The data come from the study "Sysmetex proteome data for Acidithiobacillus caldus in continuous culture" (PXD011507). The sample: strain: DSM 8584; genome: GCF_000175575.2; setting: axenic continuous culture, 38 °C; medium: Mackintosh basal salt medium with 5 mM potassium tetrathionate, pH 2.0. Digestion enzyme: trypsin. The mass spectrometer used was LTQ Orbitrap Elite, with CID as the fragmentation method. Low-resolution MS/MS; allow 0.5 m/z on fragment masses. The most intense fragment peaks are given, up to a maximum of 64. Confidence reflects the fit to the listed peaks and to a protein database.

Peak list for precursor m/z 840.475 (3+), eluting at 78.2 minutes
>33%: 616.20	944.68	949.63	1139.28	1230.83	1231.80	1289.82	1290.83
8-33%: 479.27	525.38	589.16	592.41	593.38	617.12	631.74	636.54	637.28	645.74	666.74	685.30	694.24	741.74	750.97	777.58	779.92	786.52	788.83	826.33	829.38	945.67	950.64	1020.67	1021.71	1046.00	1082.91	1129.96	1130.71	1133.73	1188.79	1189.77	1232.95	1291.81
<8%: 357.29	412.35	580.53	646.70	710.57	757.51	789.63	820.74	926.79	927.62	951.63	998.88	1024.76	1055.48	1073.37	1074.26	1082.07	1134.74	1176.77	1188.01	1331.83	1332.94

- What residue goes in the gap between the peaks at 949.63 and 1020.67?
  The distance between the peaks is 71.04, which fits the residue mass of alanine (A), 71.04.

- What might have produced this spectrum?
  - KVAIIGQSFPFTPIANPAYFIPK (prob. 99%)

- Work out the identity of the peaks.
  357.29	y3
412.35	b4
525.38	b5
616.20	y11²⁺
636.54	b12-H2O²⁺
645.74	b12²⁺
666.74	y12²⁺
694.24	b13²⁺
710.57	b7
741.74	b14-H2O²⁺
788.83	y14²⁺
944.68	b9
945.67	b9 isotope
949.63	y8
950.64	y8 isotope
1020.67	y9
1021.71	y9 isotope
1024.76	b10-NH3
1073.37	b20-H2O²⁺
1082.07	b20²⁺
1129.96	b21-H2O²⁺
1133.73	y10
1134.74	y10 isotope
1188.79	b11
1189.77	b11 isotope
1230.83	y11
1231.80	y11 isotope
1289.82	b12
1290.83	b12 isotope
1331.83	y12
1332.94	y12 isotope

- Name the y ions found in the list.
  y3, y8, y9, y10, y11, y12 and y14.

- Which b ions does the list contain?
  b4, b5, b7, b9, b11, b12, b13 and b20.